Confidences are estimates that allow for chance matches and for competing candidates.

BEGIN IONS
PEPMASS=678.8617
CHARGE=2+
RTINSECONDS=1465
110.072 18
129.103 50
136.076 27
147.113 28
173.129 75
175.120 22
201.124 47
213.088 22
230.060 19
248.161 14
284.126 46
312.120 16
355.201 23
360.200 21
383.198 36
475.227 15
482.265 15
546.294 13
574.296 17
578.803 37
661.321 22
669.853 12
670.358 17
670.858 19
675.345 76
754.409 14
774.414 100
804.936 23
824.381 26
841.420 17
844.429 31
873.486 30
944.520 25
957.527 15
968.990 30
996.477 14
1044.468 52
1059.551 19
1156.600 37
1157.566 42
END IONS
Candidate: SIPDAVVTVDGAGR [99%]
PTMs: none
Formula: C57H97N17O21
Error: +3.2 ppm
Matched intensity: 55%
Neutral mass: 1355.709 Da
Residues the ladder does not order: S1-I2, G11-G13
Fragment annotation: y(1) at 175.120 | y(4) at 360.200 | y(5) at 475.227 | y(6) at 574.296 | y(7) at 675.345 | y(8) at 774.414 | y(9) at 873.486 | y(10) at 944.520 | y(11) at 1059.551 | y(12) at 1156.600 | y(12)++ at 578.803 | b(2) at 201.124 | a(2) at 173.129 | prec-H2O++ at 669.853 | internal PD at 213.088 | internal PDA at 284.126 | internal PDAVV at 482.265 | prec-H2O++ isotope at 670.358 | prec-H2O++ 2nd isotope at 670.858

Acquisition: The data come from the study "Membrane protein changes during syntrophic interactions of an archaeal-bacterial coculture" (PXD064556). The study covers Nitratidesulfovibrio vulgaris str. Hildenborough and Methanococcus maripaludis S2. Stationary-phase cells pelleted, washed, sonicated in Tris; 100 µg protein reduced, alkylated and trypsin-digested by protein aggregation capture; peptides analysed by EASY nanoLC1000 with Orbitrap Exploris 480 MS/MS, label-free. Sample conditions: material: whole cells; medium: CCMA medium, anaerobic, 37 °C; time: stationary phase. The sample was digested using trypsin. Peptides were fragmented with HCD and the spectra were recorded on Orbitrap Exploris 480.